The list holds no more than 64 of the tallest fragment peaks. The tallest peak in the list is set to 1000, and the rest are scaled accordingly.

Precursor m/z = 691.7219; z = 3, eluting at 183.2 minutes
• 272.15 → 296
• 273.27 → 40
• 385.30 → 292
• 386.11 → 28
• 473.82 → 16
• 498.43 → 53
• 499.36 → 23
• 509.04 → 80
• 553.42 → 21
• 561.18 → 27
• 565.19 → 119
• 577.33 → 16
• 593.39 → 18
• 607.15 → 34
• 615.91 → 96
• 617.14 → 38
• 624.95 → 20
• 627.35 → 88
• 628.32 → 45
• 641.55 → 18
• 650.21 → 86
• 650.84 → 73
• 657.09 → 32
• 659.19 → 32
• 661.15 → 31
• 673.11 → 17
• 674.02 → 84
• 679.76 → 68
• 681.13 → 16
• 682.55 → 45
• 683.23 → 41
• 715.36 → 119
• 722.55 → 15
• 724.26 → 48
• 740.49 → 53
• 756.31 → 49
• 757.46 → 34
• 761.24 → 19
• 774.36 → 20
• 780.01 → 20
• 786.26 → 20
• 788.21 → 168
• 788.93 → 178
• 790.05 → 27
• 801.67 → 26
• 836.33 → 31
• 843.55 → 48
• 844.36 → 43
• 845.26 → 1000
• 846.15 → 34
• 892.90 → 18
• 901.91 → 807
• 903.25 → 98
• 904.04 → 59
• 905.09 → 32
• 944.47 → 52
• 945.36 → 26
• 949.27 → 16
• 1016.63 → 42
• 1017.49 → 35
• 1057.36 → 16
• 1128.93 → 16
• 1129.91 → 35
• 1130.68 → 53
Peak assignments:
272.15,y_2
385.30,y_3
386.11,y_3 isotope
498.43,y_4
499.36,y_4 isotope
509.04,b_6^2+
565.19,b_7^2+
615.91,b_8^2+
627.35,y_5
628.32,y_5 isotope
650.21,b_9-H2O^2+
715.36,b_10-H2O^2+ or b_10-NH3^2+
740.49,b_4
756.31,y_6
788.21,b_11^2+
843.55,y_7
845.26,b_12^2+
901.91,b_13^2+
903.25,b_5
944.47,y_8
945.36,y_8 isotope
1016.63,b_6
1017.49,b_6 isotope
Ranked matches:
- [TMT6plex]-SFLYYLLTSEELLPR | secure
PTMs: a TMT 6/10/11-plex tag on the N-terminus | Elemental formula: C96[13C]4H154N19[15N]O27 | Theoretical neutral mass: 2072.1397 Da | Mass error: +2.0 ppm | Explained intensity: 72% | Bonds covered: 10 of 14 | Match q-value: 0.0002 | Source protein: Protein kinase domain-containing protein (PAPYR_478, A0ABQ8UTN7) | Taxon: Paratrimastix pyriformis | Order not fixed by the main ion series: S1-Y4, P14-R15

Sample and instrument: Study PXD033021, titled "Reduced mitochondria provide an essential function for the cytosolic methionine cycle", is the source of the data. Sampled organism(s): Paratrimastix pyriformis. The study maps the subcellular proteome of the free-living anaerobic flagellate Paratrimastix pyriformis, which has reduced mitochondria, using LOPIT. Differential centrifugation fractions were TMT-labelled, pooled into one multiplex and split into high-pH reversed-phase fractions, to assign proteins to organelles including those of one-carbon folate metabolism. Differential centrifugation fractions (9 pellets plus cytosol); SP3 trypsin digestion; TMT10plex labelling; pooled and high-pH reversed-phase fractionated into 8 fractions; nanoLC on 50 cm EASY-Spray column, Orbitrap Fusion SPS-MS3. Proteins were cut into peptides with trypsin. Precursors were fragmented using CID; instrument: Orbitrap Fusion. Fragment m/z values are accurate only to about 0.5.